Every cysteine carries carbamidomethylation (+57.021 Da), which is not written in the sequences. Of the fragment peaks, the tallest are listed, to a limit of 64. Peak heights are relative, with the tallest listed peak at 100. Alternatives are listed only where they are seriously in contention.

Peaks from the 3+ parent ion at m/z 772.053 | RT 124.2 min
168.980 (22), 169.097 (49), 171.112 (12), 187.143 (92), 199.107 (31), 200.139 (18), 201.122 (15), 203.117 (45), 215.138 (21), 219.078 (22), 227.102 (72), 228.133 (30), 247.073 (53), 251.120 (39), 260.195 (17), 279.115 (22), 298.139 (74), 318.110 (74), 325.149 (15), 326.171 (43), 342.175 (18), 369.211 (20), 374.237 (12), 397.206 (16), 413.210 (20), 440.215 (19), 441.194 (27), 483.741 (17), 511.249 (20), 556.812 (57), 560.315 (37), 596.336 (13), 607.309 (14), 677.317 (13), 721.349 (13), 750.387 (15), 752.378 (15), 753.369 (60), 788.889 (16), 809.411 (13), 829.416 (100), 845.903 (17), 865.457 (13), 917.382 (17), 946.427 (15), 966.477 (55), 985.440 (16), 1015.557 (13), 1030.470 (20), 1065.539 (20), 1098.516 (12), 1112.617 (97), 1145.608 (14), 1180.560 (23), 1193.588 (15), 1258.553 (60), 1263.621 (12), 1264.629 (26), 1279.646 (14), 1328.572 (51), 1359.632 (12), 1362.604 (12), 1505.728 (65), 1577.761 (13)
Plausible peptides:
* APEVNLNAPEVDVHGPDWNLK: secure
Modified residues: none
Molecular formula: C103H156N28O33
Matched intensity: 42%
Measured neutral mass: 2313.137 Da
Peak annotations:
829.42 → y7
298.14 → b3
1505.73 → y13
753.37 → y13++
966.48 → y8
169.10 → b2
326.17 → int(PEV)
560.32 → y4
441.19 → int(PEVD)
1180.56 → y10
413.21 → int(NLNA)
369.21 → a4
511.25 → b5
1065.54 → y9
440.22 → int(PEVN)
342.18 → int(NLN)
260.20 → y2
845.90 → y15++
483.74 → y8++
397.21 → b4
788.89 → y14++
1279.65 → y11
607.31 → b6-NH3
809.41 → b8
721.35 → b7-NH3
677.32 → int(PEVDVH)
374.24 → y3

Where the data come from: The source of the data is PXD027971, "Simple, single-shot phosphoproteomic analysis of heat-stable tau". The study covers Macaca mulatta and Rattus norvegicus. Recorded for this sample: material: dorsolateral prefrontal cortex; time: 15.5 years of age; age group: young; extract: heat-stable fraction, total lysate (unenriched). Digest: trypsin. For these measurements the instrument was Q Exactive.